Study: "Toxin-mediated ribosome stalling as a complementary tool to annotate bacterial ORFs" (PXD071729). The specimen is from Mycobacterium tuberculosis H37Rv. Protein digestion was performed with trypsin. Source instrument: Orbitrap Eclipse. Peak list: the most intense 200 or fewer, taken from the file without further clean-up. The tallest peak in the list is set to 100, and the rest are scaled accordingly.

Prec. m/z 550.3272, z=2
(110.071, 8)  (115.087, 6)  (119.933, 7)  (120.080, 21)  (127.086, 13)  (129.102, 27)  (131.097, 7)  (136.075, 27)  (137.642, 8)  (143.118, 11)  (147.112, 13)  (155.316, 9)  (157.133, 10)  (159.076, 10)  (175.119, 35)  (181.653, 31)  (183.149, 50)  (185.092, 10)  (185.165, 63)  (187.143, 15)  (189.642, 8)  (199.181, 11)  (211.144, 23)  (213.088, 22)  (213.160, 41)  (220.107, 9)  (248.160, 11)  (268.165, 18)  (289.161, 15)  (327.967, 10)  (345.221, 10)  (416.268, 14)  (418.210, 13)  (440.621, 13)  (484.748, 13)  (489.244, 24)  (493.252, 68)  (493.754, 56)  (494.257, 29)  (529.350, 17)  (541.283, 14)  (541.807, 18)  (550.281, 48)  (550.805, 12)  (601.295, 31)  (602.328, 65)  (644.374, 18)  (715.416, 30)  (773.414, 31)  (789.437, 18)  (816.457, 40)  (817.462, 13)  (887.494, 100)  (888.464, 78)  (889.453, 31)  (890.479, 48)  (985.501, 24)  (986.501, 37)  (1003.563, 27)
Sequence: VLATLLAENR
Chance of being right: 0.99
PTMs: none
Formula: C48H86N14O15
Calculated monoisotopic mass: 1098.6397 Da
Precursor error: +0.1 ppm
Matched intensity: 31%
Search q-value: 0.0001
Protein: Possible conserved transmembrane protein (Rv0473, I6Y3V3)
Protein's organism: Mycobacterium tuberculosis
Peak annotations: 175.119 y1, 289.161 y2, 418.210 y3, 489.244 y4, 602.328 y5, 715.416 y6, 816.457 y7, 887.494 y8, 213.160 b2, 185.165 a2, 541.807 precursor-NH3 2+, 817.462 y7 M+1